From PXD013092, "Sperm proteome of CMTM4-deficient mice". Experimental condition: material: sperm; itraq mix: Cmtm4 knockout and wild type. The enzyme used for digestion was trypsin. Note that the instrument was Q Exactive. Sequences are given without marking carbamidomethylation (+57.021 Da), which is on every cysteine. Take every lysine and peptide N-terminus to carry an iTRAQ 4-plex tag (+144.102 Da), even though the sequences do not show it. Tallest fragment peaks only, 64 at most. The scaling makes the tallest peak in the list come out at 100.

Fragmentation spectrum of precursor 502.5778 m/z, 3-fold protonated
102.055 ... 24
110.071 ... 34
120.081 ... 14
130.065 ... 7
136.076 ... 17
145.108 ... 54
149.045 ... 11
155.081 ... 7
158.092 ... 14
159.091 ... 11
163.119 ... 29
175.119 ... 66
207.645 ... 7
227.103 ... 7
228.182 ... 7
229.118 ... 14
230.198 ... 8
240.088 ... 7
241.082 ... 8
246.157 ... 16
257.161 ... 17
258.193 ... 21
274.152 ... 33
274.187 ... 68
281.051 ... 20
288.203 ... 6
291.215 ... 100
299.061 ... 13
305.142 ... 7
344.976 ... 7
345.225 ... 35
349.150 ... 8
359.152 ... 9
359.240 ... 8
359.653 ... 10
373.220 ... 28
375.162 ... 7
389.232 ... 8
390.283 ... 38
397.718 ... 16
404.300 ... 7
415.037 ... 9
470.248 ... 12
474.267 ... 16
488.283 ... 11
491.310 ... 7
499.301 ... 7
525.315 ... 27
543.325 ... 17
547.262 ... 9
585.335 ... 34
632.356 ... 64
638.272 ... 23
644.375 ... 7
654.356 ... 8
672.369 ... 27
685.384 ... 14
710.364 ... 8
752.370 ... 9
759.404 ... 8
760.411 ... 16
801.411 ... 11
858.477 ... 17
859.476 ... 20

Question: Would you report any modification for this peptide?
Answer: Nope.

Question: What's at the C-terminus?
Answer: Arginine, symbol R.

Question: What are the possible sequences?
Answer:
1. EFCGPADPEIAR | secure

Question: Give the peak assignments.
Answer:
102.06: imm. E
120.08: imm. F
145.11: intact tag
158.09: y1-17
175.12: y1
246.16: y2
274.15: b1
359.24: y3
488.28: y4
585.34: y5
638.27: b4

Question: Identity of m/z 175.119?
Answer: At m/z 175.119 the ion is y1, which denotes the last residue (R), charge 1+.

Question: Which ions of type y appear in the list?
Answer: y1, y2, y3, y4 and y5.

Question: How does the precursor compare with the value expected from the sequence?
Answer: The theoretical value, m/z 502.5773, yields a relative error of +0.9 ppm.

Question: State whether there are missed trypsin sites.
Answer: Missed cleavages: none.